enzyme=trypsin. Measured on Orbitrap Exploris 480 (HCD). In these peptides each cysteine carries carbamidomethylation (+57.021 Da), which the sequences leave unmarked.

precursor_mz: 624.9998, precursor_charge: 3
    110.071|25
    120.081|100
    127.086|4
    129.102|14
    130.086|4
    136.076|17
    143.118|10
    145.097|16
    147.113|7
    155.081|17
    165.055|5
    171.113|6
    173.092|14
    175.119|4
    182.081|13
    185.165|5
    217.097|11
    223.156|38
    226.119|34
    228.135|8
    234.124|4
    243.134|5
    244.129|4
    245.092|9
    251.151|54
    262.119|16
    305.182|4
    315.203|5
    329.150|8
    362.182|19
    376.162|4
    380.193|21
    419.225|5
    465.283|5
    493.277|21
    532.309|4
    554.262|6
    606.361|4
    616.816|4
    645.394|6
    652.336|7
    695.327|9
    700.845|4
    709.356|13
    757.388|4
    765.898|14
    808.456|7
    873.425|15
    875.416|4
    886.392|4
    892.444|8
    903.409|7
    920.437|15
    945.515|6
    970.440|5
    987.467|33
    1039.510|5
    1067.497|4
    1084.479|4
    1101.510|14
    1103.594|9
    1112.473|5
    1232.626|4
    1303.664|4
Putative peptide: ATAVLNAEGTHYLLNGTK
Certainty: high, 99%
Formula: C82H133N23O27; Bonds covered: 14 of 17; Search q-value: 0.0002; Neutral mass: 1871.978 Da; Residues whose order the peaks leave open: A1-T2, G9-T10, G16-T17
Marked peaks:
b3-H2O	226.119
immonium H	110.071
b2-H2O	155.081
immonium Y	136.076
a2	145.097
b2	173.092
y1-H2O	129.102
y14 2+	765.898
y13 2+	709.356
y10	1103.594
y1	147.113
y7	808.456
y12 2+	652.336
y6	645.394
y8	945.515
y4	419.225
y3	305.182
y1-NH3	130.086
y11	1232.626
y5	532.309
y13-NH3 2+	700.845
y14-NH3 2+	757.388
y11 2+	616.816
y12	1303.664
b3	244.129